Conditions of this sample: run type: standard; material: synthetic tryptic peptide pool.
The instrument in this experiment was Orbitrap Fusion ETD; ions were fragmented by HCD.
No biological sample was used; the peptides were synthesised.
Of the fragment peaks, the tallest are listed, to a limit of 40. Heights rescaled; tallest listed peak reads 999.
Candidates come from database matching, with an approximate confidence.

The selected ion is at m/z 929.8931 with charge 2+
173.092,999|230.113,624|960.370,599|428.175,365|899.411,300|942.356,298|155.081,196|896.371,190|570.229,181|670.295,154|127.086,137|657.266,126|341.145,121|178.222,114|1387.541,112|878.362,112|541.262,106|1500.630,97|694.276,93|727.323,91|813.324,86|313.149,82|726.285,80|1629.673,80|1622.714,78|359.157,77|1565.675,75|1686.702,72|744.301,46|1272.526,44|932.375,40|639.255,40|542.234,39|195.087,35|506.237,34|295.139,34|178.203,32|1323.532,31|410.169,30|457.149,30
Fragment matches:
- 173.092: y2 +PG
- 230.113: y3 +G
- 359.157: y4 +E
- 899.411: y9
- 195.087: b2 +GH
- 457.149: b4 +M[Oxidation]D
- 570.229: b5 +L
- 657.266: b6 +S
- 744.301: b7 +S
- 960.370: b9 +SE
- 1272.526: b12 +PSQ
- 1387.541: b13 +D
- 694.276: b13++
- 1500.630: b14 +I
- 1629.673: b15 +E
- 1686.702: b16 +G
- 155.081: y2-H2O
- 341.145: y4-H2O
- 506.237: b5-CH4SO
- 639.255: b6-H2O
- 726.285: b7-H2O
- 813.324: b8-H2O
- 896.371: b9-CH4SO
- 942.356: b9-H2O
- 1323.532: b13-CH4SO
- 1565.675: b15-CH4SO
- 542.234: a5
- 932.375: a9
- 295.139: internal-PSQ-H2O
- 313.149: internal-PSQ
- 428.175: internal-PSQD
- 541.262: internal-PSQDI
- 670.295: internal-PSQDIE
Leading candidate: GHM[Oxidation]DLSSSEPSQDIEGPG
Posterior probability: 0.99
Modifications: oxidation on M3 | Theoretical neutral mass: 1857.7687 Da | Cleavages seen: 11 of 17 | Residues whose order the peaks leave open: G1-H2, M3-D4, S8-E9, P10-Q12, P17-G18